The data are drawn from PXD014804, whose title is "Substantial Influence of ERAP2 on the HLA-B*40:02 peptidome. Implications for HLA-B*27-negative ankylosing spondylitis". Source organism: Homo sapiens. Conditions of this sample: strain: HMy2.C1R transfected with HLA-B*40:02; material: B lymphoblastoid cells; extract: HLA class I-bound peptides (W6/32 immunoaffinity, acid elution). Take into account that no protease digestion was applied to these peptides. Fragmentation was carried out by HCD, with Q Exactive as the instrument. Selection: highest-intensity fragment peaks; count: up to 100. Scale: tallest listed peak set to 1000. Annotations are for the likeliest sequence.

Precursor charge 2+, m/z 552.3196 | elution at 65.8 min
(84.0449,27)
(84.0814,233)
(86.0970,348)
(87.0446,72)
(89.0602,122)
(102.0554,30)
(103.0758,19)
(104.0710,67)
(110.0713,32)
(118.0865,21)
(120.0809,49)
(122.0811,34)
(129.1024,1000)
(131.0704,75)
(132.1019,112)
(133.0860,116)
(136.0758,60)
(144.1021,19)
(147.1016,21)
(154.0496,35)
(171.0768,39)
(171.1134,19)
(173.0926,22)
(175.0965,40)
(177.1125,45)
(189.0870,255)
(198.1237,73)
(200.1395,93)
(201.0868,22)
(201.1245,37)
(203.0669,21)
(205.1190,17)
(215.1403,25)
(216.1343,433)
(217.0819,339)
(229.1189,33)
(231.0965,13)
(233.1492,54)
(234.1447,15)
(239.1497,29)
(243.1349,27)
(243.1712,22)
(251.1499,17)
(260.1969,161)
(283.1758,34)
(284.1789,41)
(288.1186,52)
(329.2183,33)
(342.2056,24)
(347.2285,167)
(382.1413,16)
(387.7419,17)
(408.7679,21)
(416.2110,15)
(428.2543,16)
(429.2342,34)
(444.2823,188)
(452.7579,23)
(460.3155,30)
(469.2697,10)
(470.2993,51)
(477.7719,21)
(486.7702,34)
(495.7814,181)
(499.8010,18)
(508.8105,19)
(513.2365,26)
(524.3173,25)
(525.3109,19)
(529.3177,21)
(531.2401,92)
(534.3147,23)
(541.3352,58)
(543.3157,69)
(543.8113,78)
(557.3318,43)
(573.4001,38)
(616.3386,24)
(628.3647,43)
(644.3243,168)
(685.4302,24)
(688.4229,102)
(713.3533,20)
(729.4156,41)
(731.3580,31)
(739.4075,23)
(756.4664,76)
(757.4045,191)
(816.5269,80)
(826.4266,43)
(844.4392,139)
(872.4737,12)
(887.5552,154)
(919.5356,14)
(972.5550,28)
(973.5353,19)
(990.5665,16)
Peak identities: y1 +L 132.10, y2 +K 260.20, y3 +S 347.23, y4 +I 460.32, y5 +L 573.40, y6 +D 688.42, y7 +K 816.53, y7(2+) 408.77, y8 +A 887.56, y8(2+) 444.28, b2 +SE 217.08, b3 +A 288.12, b4 +K 416.21, b5 +D 531.24, b6 +L 644.32, b7 +I 757.40, b8 +S 844.44, b9(2+) +K 486.77, y2-17 243.17, y3-18 329.22, y9-18(2+) 499.80, b5-18 513.24, b7-18 739.41, b8-18 826.43, b9-18(2+) 477.77, a2 189.09, a7 729.42, p-18(2+) 543.32, p-17(2+) 543.81, int. EA-28 173.09, int. SK-18 198.12, int. AK 200.14, int. EA 201.09, int. IS 201.12, int. SK 216.13, int. DL 229.12, int. DLIS 429.23, int. KDLI 470.30, imm E-18 84.04, imm K-17 84.08, imm L/I 86.10, imm E 102.06
Best match: SEAKDLISKL
Probability: 0.99
Chemical formula: C48H86N12O17 | From protein: MAP kinase-interacting serine/threonine-protein kinase 1 (MKNK1, Q9BUB5) | Protein positions: 345-354 | Organism: Homo sapiens | Residues whose order the peaks leave open: S1-E2